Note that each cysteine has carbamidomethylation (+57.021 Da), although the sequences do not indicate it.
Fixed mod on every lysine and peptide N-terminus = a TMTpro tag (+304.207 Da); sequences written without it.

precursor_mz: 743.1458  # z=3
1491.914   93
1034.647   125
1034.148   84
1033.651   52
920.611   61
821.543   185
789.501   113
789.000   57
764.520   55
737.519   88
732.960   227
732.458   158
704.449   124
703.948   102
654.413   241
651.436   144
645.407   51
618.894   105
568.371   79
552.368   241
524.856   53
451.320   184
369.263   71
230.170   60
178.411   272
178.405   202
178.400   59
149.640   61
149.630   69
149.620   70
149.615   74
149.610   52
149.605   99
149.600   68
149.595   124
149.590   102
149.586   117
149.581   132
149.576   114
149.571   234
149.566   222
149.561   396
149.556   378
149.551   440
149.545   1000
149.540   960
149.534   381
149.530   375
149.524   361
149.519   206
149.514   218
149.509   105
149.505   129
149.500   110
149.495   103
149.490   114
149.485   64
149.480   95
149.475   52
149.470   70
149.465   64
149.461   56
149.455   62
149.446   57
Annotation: 451.320 = y1 +K; 552.368 = y2 +T; 651.436 = y3 +V; 764.520 = y4 +L; 821.543 = y5 +G; 920.611 = y6 +V; 737.519 = b1 +K; 369.263 = b1^2+; 524.856 = b4^2+ +PTI; 568.371 = b5^2+ +S; 618.894 = b6^2+ +T; 654.413 = b7^2+ +A; 703.948 = b8^2+ +V; 732.458 = b9^2+ +G; 789.000 = b10^2+ +L; 645.407 = b7-18^2+; 704.449 = b8^2+ M+1; 732.960 = b9^2+ M+1
Sequence: KPTISTAVGLVTK - 0.99
Mods: only the fixed ones; Precursor error: +1.0 ppm; Cleavages seen: 10 of 12; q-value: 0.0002; From protein: Histone-lysine N-methyltransferase ASH1L (ASH1L, Q9NR48); Taxon: Homo sapiens; Stretches of unproven order: P2-I4

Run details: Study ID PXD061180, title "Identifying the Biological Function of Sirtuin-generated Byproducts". Taxonomy: Homo sapiens. Recorded for this sample: strain: HCT116; material: cell lysate; extract: soluble fraction after 48-58 °C heat gradient; multiplexed treatments: water control, O-acetyl-ADP-ribose, ADP-ribose, nicotinamide, NAD, AMP (1 mM each). Protease used: trypsin. Setup: Orbitrap Fusion Lumos, HCD.